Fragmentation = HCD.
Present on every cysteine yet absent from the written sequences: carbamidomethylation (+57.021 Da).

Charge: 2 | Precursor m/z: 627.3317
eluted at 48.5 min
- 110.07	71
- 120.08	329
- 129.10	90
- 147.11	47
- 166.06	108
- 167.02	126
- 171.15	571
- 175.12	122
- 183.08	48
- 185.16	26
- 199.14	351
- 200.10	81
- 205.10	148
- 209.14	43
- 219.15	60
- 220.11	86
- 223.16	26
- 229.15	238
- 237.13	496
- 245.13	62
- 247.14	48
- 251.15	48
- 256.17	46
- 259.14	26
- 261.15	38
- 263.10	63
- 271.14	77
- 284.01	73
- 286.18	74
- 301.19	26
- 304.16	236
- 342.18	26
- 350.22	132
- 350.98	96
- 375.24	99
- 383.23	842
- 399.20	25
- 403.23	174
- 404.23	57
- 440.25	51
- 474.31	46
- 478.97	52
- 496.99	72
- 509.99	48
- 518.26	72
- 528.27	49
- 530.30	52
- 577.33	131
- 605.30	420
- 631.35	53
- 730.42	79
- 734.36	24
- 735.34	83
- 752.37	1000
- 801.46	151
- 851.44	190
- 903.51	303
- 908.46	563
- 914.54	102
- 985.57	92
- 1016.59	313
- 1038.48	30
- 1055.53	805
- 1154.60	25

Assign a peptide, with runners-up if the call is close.
VVFGVFSNTQR
Certainty: confident

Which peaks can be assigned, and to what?
120.08 is imm F; 171.15 is a2; 175.12 is y1; 199.14 is b2; 205.10 is int(FG); 219.15 is int(VF-CO); 247.14 is int(VF); 304.16 is int(VFG); 375.24 is a4; 403.23 is b4; 404.23 is y3; 518.26 is y4; 528.27 is y9^2; 605.30 is y5; 734.36 is y6-H2O; 735.34 is y6-NH3; 752.37 is y6; 851.44 is y7; 908.46 is y8; 1055.53 is y9; 1154.60 is y10

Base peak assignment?
At m/z 752.37 the ion is y6, which denotes the last 6 residues (FSNTQR), charge 1+.